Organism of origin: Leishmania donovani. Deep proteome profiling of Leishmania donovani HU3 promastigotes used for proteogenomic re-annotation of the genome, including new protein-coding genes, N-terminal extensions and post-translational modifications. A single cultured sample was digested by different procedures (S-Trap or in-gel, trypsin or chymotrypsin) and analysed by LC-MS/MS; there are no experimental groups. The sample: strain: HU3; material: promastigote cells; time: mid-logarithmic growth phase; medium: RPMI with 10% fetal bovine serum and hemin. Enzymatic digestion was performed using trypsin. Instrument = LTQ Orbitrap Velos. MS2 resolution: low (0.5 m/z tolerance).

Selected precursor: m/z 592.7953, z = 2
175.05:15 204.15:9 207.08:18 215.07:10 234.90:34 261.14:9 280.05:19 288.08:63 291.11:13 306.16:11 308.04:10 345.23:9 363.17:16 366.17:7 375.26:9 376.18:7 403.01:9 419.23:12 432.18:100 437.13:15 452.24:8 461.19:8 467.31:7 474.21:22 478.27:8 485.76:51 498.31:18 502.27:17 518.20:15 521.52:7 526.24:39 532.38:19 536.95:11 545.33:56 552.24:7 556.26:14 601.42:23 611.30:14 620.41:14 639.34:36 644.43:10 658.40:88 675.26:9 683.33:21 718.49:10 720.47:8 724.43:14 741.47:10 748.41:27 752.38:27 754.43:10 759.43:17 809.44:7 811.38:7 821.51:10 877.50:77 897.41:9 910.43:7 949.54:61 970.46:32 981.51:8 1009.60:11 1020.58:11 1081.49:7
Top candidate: C(+57.02)FEFVQAVGK
Chance of being right: 99%
Modified residues: carbamidomethylation on C1
Elemental formula: C54H81N13O15S
Matched intensity: 20%
Backbone bonds with an ion: 6 of 9
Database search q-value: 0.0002
Observed mass: 1183.576 Da
Residues whose order the peaks leave open: C1-F2, A7-V8, G9-K10
Ion assignments:
175.05 15 ?
204.15 9 y2
207.08 18 ?
215.07 10 ?
234.90 34 ?
261.14 9 ?
280.05 19 a2
288.08 63 ?
291.11 13 ?
306.16 11 ?
308.04 10 b2
345.23 9 ?
363.17 16 ?
366.17 7 ?
375.26 9 ?
376.18 7 ?
403.01 9 ?
419.23 12 b3-H2O
432.18 100 ?
437.13 15 b3
452.24 8 ?
461.19 8 ?
467.31 7 ?
474.21 22 ?
478.27 8 ?
485.76 51 ?
498.31 18 ?
502.27 17 y5
518.20 15 ?
521.52 7 ?
526.24 39 ?
532.38 19 ?
536.95 11 ?
545.33 56 ?
552.24 7 ?
556.26 14 a4
601.42 23 y6
611.30 14 ?
620.41 14 ?
639.34 36 ?
644.43 10 ?
658.40 88 ?
675.26 9 ?
683.33 21 b5
718.49 10 ?
720.47 8 ?
724.43 14 ?
741.47 10 ?
748.41 27 y7
752.38 27 ?
754.43 10 ?
759.43 17 ?
809.44 7 ?
811.38 7 b6
821.51 10 ?
877.50 77 y8
897.41 9 ?
910.43 7 ?
949.54 61 ?
970.46 32 ?
981.51 8 b8
1009.60 11 ?
1020.58 11 ?
1081.49 7 ?